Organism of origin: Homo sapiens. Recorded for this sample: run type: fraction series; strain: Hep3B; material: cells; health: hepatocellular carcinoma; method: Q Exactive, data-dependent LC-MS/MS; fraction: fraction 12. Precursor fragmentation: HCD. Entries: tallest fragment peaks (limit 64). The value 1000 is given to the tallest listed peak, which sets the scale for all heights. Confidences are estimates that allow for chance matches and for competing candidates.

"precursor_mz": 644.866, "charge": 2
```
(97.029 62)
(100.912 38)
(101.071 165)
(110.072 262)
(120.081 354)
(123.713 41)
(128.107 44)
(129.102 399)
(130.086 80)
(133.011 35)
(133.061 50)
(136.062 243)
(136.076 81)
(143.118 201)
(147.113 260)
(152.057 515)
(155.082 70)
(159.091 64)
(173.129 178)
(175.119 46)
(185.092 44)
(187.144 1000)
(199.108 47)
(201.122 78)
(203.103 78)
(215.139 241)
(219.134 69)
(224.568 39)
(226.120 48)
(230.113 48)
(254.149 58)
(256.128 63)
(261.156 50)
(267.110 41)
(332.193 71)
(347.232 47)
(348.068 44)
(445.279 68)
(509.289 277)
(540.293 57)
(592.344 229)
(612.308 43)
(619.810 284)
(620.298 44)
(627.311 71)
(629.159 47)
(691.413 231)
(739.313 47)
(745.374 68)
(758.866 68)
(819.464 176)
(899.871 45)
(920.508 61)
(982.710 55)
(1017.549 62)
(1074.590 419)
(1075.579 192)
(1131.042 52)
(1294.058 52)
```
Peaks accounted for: 187.144 (a2); 1074.590 (y10); 129.102 (y1-H2O); 120.081 (imm(F)); 509.289 (y9^2); 147.113 (y1); 215.139 (b2); 691.413 (y6); 592.344 (y5); 819.464 (y7); 101.071 (imm(Q)); 130.086 (y1-NH3); 332.193 (y3); 155.082 (internal-GP); 445.279 (y4); 256.128 (internal-GPT); 920.508 (y8); 254.149 (b3-H2O); 261.156 (y2); 230.113 (internal-TQ); 199.108 (internal-PT)
Rank 1: TLGPTQVFLANK
Probability: 99%
Molecular formula: C59H97N15O17 | Monoisotopic mass: 1287.7187 Da | Backbone bonds with an ion: 10 of 11 | Source protein: MAX gene-associated protein (MGA, Q8IWI9) | Neutral mass: 1287.717 Da | Order taken from the database: T1-L2